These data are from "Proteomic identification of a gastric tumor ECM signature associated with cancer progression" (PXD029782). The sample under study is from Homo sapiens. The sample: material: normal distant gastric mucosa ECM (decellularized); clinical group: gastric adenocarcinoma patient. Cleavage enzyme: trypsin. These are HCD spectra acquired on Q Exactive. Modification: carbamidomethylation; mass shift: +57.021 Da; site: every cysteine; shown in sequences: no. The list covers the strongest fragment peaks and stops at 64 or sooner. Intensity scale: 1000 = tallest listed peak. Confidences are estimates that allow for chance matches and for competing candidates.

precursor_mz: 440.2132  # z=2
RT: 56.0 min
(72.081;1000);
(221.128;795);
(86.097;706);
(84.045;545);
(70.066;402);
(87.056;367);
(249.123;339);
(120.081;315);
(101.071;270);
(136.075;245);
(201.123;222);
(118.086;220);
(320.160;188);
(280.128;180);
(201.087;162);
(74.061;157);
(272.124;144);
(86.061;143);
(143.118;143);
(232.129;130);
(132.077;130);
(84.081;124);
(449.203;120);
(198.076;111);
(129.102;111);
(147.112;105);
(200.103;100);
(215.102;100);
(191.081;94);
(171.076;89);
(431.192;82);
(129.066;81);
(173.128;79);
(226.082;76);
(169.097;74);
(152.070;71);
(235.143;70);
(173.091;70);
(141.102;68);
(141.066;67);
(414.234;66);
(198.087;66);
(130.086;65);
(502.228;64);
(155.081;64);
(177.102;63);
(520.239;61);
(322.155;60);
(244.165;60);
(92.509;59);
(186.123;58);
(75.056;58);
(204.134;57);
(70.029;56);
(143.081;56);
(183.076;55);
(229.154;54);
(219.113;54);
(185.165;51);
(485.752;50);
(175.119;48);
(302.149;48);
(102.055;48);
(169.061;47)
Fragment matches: 118.086: y1 +V, 232.129: y2 +N, 249.123: b2 +TF, 320.160: b3 +A, 449.203: b4 +E, 520.239: b5 +A, 215.102: y2-NH3, 302.149: b3-H2O, 431.192: b4-H2O, 502.228: b5-H2O, 74.061: a1, 221.128: a2, 272.124: int(AEA), 72.081: imm. V, 84.045: imm. E-H2O, 87.056: imm. N, 101.071: imm. Q, 102.055: imm. E, 120.081: imm. F
Proposed peptide: TFAEAQNV (very strong)
Modifications: none; Molecular formula: C38H58N10O14; Precursor error: -1.8 ppm; Protein: Proteoglycan 3 (PRG3, Q9Y2Y8); Protein positions: 120-127; Species: Homo sapiens; Residues the ladder does not order: T1-F2